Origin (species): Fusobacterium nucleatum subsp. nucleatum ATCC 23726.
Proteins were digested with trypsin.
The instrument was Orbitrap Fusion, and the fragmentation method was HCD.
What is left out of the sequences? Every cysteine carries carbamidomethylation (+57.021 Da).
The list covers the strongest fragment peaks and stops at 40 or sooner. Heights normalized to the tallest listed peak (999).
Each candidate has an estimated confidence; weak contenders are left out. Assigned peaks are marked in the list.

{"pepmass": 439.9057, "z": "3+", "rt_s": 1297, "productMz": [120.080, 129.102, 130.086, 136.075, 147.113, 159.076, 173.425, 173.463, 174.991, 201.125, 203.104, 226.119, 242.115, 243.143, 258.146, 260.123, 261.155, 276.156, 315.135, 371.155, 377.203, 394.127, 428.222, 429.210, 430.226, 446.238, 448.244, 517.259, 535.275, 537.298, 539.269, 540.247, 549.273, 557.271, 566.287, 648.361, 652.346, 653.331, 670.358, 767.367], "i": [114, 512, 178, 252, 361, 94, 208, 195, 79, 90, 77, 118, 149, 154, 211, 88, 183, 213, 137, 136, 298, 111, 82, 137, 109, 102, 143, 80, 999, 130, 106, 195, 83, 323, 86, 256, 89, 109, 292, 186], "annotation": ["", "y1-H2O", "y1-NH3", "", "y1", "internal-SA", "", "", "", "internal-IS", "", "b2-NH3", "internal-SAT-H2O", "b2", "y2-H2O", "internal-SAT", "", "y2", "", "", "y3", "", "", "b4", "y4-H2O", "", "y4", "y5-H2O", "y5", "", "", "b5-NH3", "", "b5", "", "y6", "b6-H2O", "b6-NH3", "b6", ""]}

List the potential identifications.
NKADQLISATEK
ID confidence: 0.99
Could also be: none found

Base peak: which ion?
m/z 535.275 is identified as y5, representing the last 5 residues (SATEK), charge 1+.

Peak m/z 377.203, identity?
m/z 377.203 corresponds to y3, i.e. the last 3 residues (TEK), charge 1+.